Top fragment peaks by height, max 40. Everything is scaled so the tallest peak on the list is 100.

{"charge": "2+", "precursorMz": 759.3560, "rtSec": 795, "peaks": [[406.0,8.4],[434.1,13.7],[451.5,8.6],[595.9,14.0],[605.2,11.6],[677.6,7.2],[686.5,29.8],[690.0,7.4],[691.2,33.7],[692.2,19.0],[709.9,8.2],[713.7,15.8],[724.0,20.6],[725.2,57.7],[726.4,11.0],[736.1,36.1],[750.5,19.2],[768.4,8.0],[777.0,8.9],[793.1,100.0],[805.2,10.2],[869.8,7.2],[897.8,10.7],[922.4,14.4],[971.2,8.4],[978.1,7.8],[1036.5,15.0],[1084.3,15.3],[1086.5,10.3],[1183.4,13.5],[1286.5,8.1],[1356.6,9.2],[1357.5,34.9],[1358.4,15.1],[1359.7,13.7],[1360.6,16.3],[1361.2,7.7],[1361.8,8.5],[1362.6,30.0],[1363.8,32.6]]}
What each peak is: 595.9 (y4) | 725.2 (y5) | 971.2 (y7) | 1084.3 (y8) | 434.1 (b1) | 793.1 (b4) | 922.4 (b5) | 1036.5 (b6) | 1183.4 (b7) | 406.0 (a1) | 750.5 (p-H2O²⁺) | 726.4 (y5 iso1)
Top candidate: [+304.2054]-ELMDENFC[+57.0215]R, confident
PTMs: an iTRAQ 8-plex tag on the N-terminus and carbamidomethylation on C8
Molecular formula: C56[13C]7H100N17[15N]O21S2
Error: +1.1 ppm
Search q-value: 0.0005
Source protein: Heme A synthase COX15 (COX15, P40086)
Species: Saccharomyces cerevisiae
Measured neutral mass: 1516.697 Da
Order taken from the database: M3-D4, C8-R9

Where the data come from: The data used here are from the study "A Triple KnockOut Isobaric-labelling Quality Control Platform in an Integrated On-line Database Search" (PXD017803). Sample organism: Saccharomyces cerevisiae. Protein cleavage by trypsin. Note that fragmentation was by CID. MS2 resolution: low (0.5 m/z tolerance).